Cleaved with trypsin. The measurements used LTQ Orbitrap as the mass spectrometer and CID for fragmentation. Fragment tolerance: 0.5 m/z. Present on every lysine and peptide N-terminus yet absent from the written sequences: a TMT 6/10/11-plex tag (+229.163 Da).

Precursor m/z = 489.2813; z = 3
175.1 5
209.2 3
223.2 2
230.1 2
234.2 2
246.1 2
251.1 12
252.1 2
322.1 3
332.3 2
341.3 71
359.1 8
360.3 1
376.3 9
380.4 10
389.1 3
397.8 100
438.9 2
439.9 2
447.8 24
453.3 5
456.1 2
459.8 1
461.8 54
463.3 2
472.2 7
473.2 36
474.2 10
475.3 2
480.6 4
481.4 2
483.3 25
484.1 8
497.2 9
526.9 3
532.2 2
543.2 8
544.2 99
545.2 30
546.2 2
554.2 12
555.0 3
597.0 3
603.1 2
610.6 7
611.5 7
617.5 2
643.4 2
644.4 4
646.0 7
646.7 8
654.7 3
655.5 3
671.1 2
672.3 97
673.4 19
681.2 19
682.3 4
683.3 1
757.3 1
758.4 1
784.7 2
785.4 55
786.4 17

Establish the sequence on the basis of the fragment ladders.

A neutral mass of 1464.822 Da follows from the precursor at m/z 489.2813 with charge 3+.

y series, C-terminal end first, starting from the mass of water plus a proton (19.018):
y1 175.1: +156.1 = R
y2 246.1: +71.0 = A
y4 473.2: +227.1 = a gap consistent with A + R, or L/I + N, or Q + V
y5 544.2: +71.0 = A
y6 681.2: +137.0 = H
Subtracting the last y ion from MH+: 784.6 = residues left unassigned

b ions: N-terminus first, starting mass one proton (1.007):
b2 472.2: +471.2 = a gap consistent with E + L/I, or N + Q, after taking off the terminal +229.16
b3 543.2: +71.0 = A
b4 672.3: +129.1 = E
b5 785.4: +113.1 = L/I

Combined: [471.2 Da]AELHA[227.1 Da]AR. These steps give only the mass of each gap. I and L are not distinguished.

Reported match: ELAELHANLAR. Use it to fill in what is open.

471.2 = [+229.1629]-EL (calculated 471.290)
227.1 = NL (calculated 227.127)
Peptide mass: 1464.825 Da (calculated).

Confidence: 99%
Peak assignments:
* 175.1 = y1+
* 246.1 = y2+
* 341.3 = y6++
* 397.8 = y7++
* 461.8 = b6++
* 472.2 = b2+
* 473.2 = y4+
* 474.2 = y4+ isotope
* 483.3 = prec-H2O+++
* 497.2 = b7++
* 543.2 = b3+
* 544.2 = y5+
* 545.2 = y5+ isotope
* 554.2 = y10++ or b8++
* 610.6 = b9++
* 672.3 = b4+
* 673.4 = b4+ isotope
* 681.2 = y6+
* 682.3 = y6+ isotope
* 785.4 = b5+
* 786.4 = b5+ isotope